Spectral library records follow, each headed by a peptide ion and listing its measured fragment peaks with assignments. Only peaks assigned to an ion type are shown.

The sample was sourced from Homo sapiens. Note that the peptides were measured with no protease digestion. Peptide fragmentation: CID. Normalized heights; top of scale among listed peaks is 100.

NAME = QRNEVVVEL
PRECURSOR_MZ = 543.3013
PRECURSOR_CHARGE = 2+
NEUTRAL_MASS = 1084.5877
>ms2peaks
199.14 / 1 (int. VV)
201.12 / 3 (int. EV-CO)
229.12 / 15 (int. EV)
243.13 / 39 (y2-H2O)
261.14 / 15 (y2)
328.19 / 3 (int. EVV)
342.20 / 2 (y3-H2O)
343.16 / 1 (int. NEV)
354.69 / 1 (b6-H2O++)
355.19 / 1 (b6-NH3++)
360.21 / 21 (y3)
363.70 / 4 (b6++)
404.23 / 2 (b7-H2O++)
404.72 / 7 (b7-NH3++)
413.23 / 14 (b7++)
441.27 / 1 (y4-H2O)
459.28 / 9 (y4)
468.75 / 15 (b8-H2O++)
469.24 / 26 (b8-NH3++)
477.75 / 98 (b8++)
528.25 / 1 (b4)
534.30 / 5 (p-H2O++)
609.31 / 1 (b5-H2O)
610.29 / 2 (b5-NH3)
627.32 / 21 (b5)
708.38 / 3 (b6-H2O)
709.36 / 9 (b6-NH3)
726.39 / 61 (b6)
801.44 / 2 (y7)
807.45 / 4 (b7-H2O)
808.43 / 10 (b7-NH3)
825.46 / 100 (b7)
937.48 / 4 (b8-NH3)
954.50 / 8 (b8)
Posterior probability: 0.99